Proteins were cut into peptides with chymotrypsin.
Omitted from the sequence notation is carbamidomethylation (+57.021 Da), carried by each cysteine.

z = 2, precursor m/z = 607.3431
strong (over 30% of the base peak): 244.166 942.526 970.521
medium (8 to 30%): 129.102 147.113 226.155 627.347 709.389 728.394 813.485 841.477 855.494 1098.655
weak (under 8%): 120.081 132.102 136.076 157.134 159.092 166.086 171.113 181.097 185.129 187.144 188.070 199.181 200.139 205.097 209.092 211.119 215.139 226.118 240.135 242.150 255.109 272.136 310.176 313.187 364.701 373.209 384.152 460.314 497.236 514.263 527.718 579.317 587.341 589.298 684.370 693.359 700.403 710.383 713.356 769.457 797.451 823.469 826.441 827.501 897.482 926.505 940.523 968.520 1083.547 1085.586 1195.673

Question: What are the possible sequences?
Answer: DRELITLEPK
Est. probability: 99%
Other contenders: -

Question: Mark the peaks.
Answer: 970.52 (b8), 244.17 (y2), 942.53 (a8), 129.10 (y1-18), 841.48 (b7), 728.39 (b6), 226.16 (y2-18), 813.49 (a7), 147.11 (y1), 627.35 (b5), 1098.66 (y9), 710.38 (b6-18), 514.26 (b4), 497.24 (b4-17), 384.15 (b3-17), 255.11 (b2-17), 373.21 (y3), 215.14 (int IT), 700.40 (a6), 187.14 (int IT-28), 272.14 (b2), 364.70 (b6^2), 587.34 (y5), 823.47 (b7-18)

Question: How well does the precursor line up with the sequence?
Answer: Computed m/z 607.3430, giving +0.2 ppm error.

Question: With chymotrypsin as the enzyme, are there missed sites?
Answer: 2 (after L4 and L7).

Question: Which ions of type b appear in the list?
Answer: b2, b4, b5, b6, b7 and b8.